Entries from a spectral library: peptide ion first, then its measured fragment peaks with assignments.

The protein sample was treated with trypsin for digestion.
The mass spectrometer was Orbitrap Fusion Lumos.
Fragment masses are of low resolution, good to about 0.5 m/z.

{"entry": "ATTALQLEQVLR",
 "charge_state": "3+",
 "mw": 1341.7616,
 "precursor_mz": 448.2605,
 "peakList": {"886.57": 14,"783.49": 14,"758.48": [26, "y6 iso1"],"757.44": [50, "y6"],"672.42": 17,"645.42": 37,"644.35": [58, "y5"],"627.37": 20,"626.34": [21, "y5-H2O"],"585.29": 13,"571.35": 17,"551.28": 13,"550.33": 18,"516.29": [40, "y4 iso1"],"515.30": [100, "y4"],"498.29": [28, "y4-NH3"],"480.35": 16,"472.27": 54,"458.27": [20, "b5"],"440.32": 29,"439.47": 16,"434.52": 19,"431.32": 12,"430.39": 20,"422.31": 12,"415.44": 13,"397.31": 20,"388.32": [18, "y3 iso1"],"387.25": [51, "y3"],"385.22": 13,"379.32": [14, "y6 2+"],"345.21": [22, "b4"],"327.24": 29,"293.98": 14,"292.79": 12,"288.19": [42, "y2"],"286.27": 16,"274.13": [19, "b3"],"271.18": [13, "y2-NH3"],"256.10": [25, "b3-H2O"],"249.27": 12,"243.26": 15,"242.17": 22,"241.14": 15,"240.19": 12,"238.20": 12,"225.16": 18,"211.16": 14,"197.12": 27,"185.12": 19,"183.17": 15,"175.11": [54, "y1"],"173.09": [42, "b2"],"171.12": 13,"169.15": 13,"155.03": [16, "b2-H2O"],"145.04": [45, "a2"],"136.18": 14,"129.10": 30,"127.17": 14,"120.11": 22,"110.08": 15,"102.04": 26,"101.17": 14}}
Est. probability: 99%

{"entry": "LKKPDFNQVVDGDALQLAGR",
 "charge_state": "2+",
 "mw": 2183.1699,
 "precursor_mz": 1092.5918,
 "peakList": {"1213.71": [9, "y12"],"1114.57": [21, "y11"],"1074.59": 9,"1015.55": [21, "y10"],"972.05": [32, "y18 2+"],"963.89": 8,"900.52": [50, "y9"],"843.52": 7,"784.42": 7,"783.30": 11,"766.53": 8,"729.51": [8, "b6"],"728.44": [41, "y7"],"707.51": 8,"701.38": [9, "a6"],"670.42": 17,"669.47": 9,"667.31": 8,"654.40": 8,"653.36": 26,"652.40": 9,"636.40": 9,"635.46": 9,"602.20": 14,"582.35": [8, "b5"],"571.35": 23,"570.33": 11,"557.27": 9,"556.25": 10,"554.30": 11,"553.40": 11,"552.23": 9,"544.34": [10, "y5"],"543.36": 8,"523.29": 9,"490.33": 11,"474.17": 8,"458.41": 9,"457.21": 17,"440.20": 10,"439.19": 8,"429.30": 9,"424.24": 9,"423.35": 13,"416.35": [11, "y4"],"412.22": 8,"387.17": 10,"375.29": 8,"371.15": 8,"370.32": [13, "b3"],"357.19": 11,"352.16": [8, "b3-H2O"],"341.25": 9,"303.13": [12, "y3"],"300.18": 20,"257.23": 14,"242.30": [28, "b2"],"232.13": [8, "y2"],"226.27": 8,"213.19": 11,"175.11": [14, "y1"],"171.07": 8,"147.22": 14,"129.12": 100}}
Est. probability: 99%

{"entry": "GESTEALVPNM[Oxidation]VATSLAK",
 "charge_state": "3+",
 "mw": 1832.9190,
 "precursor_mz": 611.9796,
 "peakList": {"1048.58": 16,"1047.61": [17, "y10"],"984.64": 8,"983.62": 10,"950.54": [5, "y9"],"914.48": 6,"837.48": 5,"836.48": [7, "y8"],"800.40": 8,"799.40": 8,"690.43": [7, "y7 iso1"],"689.47": [16, "y7"],"688.39": [5, "b7"],"670.37": [5, "b7-H2O"],"603.53": 7,"595.34": 6,"594.38": 8,"591.42": [10, "y6 iso1"],"590.42": [28, "y6"],"575.20": 6,"574.03": [19, "y11 2+"],"524.63": [100, "y10 2+"],"519.40": [11, "y5"],"516.43": 5,"515.66": 9,"502.36": [6, "y5-NH3"],"492.58": 13,"484.37": 10,"483.64": 5,"476.21": 6,"466.28": 6,"458.31": 10,"441.36": 7,"426.39": 5,"418.40": [8, "y4"],"413.37": 7,"389.28": 9,"387.37": 6,"371.30": 8,"359.21": 16,"357.21": [7, "b4-H2O"],"314.29": [7, "y3-NH3"],"302.24": 8,"300.29": 8,"272.25": 8,"256.24": [5, "b3-H2O"],"233.29": 5,"218.24": [8, "y2"],"213.21": 6,"212.20": 15,"201.23": [7, "y2-NH3"],"200.23": [5, "y2-H2O"],"199.30": 5,"198.27": 9,"197.25": 19,"187.14": [18, "b2"],"185.25": 9,"171.18": 8,"169.21": [10, "b2-H2O"],"159.15": [15, "a2"],"147.18": [10, "y1"],"141.19": 10,"130.25": 7,"129.20": [7, "y1-H2O"]}}
Est. probability: 99%

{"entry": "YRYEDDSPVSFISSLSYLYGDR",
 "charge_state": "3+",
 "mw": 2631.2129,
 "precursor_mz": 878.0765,
 "peakList": {"1273.59": [11, "y11"],"1212.49": [17, "b10"],"1194.47": [26, "b10-H2O"],"1161.52": [45, "y10 iso1"],"1160.48": [81, "y10"],"1126.44": [12, "b9 iso1"],"1125.48": [23, "b9"],"1074.42": [20, "y9 iso1"],"1073.47": [36, "y9"],"1071.47": 28,"987.50": [18, "y8 iso1"],"986.50": [31, "y8"],"930.34": [27, "b7 iso1"],"929.33": [68, "b7"],"911.33": [21, "b7-H2O"],"874.39": [41, "y7 iso1"],"873.39": [100, "y7"],"842.32": [23, "b6"],"787.34": [17, "y6 iso1"],"786.39": [51, "y6"],"727.31": [12, "b5"],"680.46": [12, "b11 2+"],"671.39": [27, "b11-H2O 2+"],"657.46": 15,"624.34": [13, "y5 iso1"],"623.33": [39, "y5"],"613.32": 12,"607.27": 12,"606.55": 18,"597.71": 21,"563.36": [13, "b9 2+"],"555.33": 25,"542.29": 12,"527.19": 12,"514.30": 12,"513.58": 24,"510.22": [49, "y4"],"504.79": 19,"502.28": 13,"493.31": 11,"465.32": [12, "b7 2+"],"456.25": 15,"417.20": 13,"357.20": 12,"347.15": [26, "y3"],"312.18": [14, "y5 2+"],"288.18": 13,"284.18": 15,"266.18": 32,"261.25": 11,"245.16": 11,"244.16": 24,"235.13": 17,"233.23": 15,"215.20": 12,"207.16": 14,"201.19": 18,"197.20": 17,"187.12": 16,"175.10": [49, "y1"],"169.09": 21,"136.14": [21, "immonium Y"],"129.05": 15,"120.12": [78, "immonium F"]}}
Est. probability: 99%

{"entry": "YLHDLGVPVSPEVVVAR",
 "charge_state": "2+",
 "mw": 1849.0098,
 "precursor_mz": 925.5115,
 "peakList": {"1321.91": [6, "y13"],"1209.60": [4, "y12 iso1"],"1208.69": [19, "y12"],"1151.68": [6, "y11"],"1094.53": 8,"1053.65": [19, "y10 iso1"],"1052.61": [100, "y10"],"1030.50": 10,"916.55": [8, "prec-H2O 2+"],"907.58": 11,"893.59": 7,"881.50": 7,"856.48": [5, "y8"],"830.46": 5,"798.51": [26, "b7"],"787.51": [10, "y15 2+"],"770.42": [11, "a7"],"769.51": [10, "y7"],"717.35": 5,"716.36": 7,"699.39": [22, "b6"],"685.44": 7,"671.27": 5,"663.49": 4,"643.39": [4, "b5 iso1"],"642.38": [13, "b5"],"635.42": 4,"614.33": [6, "a5"],"579.29": 5,"564.33": 4,"543.51": [5, "y5"],"529.26": [24, "b4"],"522.31": 18,"507.19": 4,"494.28": 9,"479.25": 4,"468.27": 7,"466.25": 5,"423.24": 7,"414.21": [23, "b3"],"396.25": [5, "b3-H2O"],"394.25": 4,"366.16": 9,"360.45": 4,"348.17": 4,"343.30": 4,"319.23": 6,"302.27": 4,"301.19": 10,"286.19": 4,"268.23": 4,"253.08": 20,"249.18": 5,"248.16": 6,"230.18": 7,"228.21": 4,"227.23": 5,"186.26": 4,"181.20": 4,"175.14": [14, "y1"],"147.16": 6,"136.09": 5,"129.16": 7,"110.08": [18, "immonium H"]}}
Est. probability: 99%